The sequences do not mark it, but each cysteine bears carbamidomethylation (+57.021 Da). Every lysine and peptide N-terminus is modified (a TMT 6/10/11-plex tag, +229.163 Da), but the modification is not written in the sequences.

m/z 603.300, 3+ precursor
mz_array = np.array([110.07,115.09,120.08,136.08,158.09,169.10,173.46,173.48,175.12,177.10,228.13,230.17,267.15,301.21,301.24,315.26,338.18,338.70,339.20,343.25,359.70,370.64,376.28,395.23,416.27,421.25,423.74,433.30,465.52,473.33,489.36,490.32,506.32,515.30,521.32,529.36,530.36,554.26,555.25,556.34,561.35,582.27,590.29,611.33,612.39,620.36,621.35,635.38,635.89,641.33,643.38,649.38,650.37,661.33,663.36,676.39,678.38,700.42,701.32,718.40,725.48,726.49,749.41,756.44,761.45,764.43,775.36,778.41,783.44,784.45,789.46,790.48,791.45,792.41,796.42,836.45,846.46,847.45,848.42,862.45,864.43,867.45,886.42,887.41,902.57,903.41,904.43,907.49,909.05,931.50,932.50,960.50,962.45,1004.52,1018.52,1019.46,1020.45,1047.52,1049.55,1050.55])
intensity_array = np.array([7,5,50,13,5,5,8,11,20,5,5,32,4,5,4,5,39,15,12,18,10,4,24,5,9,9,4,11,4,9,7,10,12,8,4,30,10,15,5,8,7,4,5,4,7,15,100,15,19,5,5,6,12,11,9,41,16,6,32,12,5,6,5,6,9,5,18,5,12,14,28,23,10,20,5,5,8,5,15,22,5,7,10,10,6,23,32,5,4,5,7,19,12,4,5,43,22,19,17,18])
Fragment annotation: [(120.08, "F immonium"), (136.08, "Y immonium"), (158.09, "y1-NH3"), (175.12, "y1"), (230.17, "cleaved tag"), (315.26, "a1"), (338.18, "y2"), (343.25, "b1"), (506.32, "b2"), (554.26, "y4"), (621.35, "b3"), (701.32, "y5"), (718.40, "b4"), (846.46, "b6"), (887.41, "y7-H2O"), (932.50, "a8"), (960.50, "b8"), (962.45, "y8"), (1019.46, "y9")]
Sequence: LYN(deam)PAGGGFFTDYR
ID confidence: very high, 99%
Elemental formula: C82[13C]4H119N18[15N]O24
Intensity explained: 35%
Backbone bonds with an ion: 11 of 13
Residues the ladder does not order: T11-D12

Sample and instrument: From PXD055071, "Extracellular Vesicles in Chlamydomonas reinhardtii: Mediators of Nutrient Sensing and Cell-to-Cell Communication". In terms of species, the sample is from Chlamydomonas reinhardtii. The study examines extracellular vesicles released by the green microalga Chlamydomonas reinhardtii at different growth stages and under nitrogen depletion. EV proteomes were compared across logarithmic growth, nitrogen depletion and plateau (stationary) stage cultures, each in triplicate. The sample: material: extracellular vesicles from culture medium. Protease: trypsin. Instrument: Orbitrap Fusion; fragmentation: HCD.